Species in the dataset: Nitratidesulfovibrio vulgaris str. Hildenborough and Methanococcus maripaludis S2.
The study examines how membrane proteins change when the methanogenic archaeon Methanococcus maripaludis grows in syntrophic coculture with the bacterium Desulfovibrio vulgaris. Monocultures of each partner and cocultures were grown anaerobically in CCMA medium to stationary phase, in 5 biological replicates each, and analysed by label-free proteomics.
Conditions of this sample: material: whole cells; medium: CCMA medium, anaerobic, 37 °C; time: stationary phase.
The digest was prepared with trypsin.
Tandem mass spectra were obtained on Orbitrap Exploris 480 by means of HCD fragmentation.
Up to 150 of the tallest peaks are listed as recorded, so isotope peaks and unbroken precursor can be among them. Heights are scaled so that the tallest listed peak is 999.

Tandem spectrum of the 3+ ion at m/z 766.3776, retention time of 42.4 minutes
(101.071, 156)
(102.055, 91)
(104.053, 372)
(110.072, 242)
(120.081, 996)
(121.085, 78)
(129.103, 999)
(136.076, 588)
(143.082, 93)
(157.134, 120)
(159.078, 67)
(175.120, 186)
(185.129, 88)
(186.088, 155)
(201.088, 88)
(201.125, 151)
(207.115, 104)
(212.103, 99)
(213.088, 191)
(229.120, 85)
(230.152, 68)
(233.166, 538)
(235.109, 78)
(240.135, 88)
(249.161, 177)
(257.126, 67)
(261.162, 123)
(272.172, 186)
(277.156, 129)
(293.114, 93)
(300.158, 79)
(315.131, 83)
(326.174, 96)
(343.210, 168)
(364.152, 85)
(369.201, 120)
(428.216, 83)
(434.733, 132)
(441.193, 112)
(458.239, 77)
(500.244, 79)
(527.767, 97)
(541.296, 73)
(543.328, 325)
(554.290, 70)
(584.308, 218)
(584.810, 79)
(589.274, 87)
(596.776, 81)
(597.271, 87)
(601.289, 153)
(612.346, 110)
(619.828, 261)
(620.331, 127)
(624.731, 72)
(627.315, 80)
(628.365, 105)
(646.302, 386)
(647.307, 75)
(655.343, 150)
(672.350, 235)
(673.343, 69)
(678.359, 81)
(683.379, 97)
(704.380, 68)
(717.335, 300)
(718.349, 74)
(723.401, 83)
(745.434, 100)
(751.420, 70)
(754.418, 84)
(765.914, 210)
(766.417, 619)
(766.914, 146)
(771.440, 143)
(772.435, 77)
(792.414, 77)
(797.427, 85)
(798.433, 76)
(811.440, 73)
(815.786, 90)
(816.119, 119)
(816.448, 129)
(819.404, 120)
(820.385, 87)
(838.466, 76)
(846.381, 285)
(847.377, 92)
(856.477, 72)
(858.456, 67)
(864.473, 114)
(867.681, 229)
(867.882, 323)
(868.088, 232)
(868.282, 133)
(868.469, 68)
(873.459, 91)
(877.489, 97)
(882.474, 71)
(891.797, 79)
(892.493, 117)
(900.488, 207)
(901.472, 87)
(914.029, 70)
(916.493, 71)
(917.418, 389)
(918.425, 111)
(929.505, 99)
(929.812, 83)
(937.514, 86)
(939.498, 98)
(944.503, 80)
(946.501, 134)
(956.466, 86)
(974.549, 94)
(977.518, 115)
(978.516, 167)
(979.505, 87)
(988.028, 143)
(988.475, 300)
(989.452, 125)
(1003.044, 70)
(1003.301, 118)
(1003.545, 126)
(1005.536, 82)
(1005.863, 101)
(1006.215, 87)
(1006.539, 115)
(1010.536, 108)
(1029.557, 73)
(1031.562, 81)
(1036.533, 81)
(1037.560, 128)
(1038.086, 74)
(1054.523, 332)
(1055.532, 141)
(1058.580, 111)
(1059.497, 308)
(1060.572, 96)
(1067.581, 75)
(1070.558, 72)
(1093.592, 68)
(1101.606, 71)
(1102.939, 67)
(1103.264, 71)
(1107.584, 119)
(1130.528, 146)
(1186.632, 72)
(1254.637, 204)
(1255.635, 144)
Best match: QDAILAANAADLAAAAEAGMDAPR (0.90)
Modified residues: none | Elemental formula: C95H157N29O35S | Mass error: -0.3 ppm | Bond coverage: 20 of 23 | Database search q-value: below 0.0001 | Measured neutral mass: 2296.111 Da | Order taken from the database: Q1-A3
Fragment ions: a1 (101.071); imm E (102.055); imm M (104.053); y1 (175.120); AAN internal (257.126); y2 (272.172); DAI internal (300.158); b3 (315.131); y3 (343.210); b4 (428.216); y4 (458.239); b5 (541.296); y5 (589.274); b6 (612.346); y6 (646.302); y6 iso1 (647.307); b7 (683.379); y7 (717.335); b8 (797.427); b8 iso1 (798.433); y8 (846.381); y8 iso1 (847.377); b9 (868.469); y9 (917.418); y9 iso1 (918.425); b10 (939.498); b11 (1054.523); b11 iso1 (1055.532); y11 (1059.497); y12 (1130.528)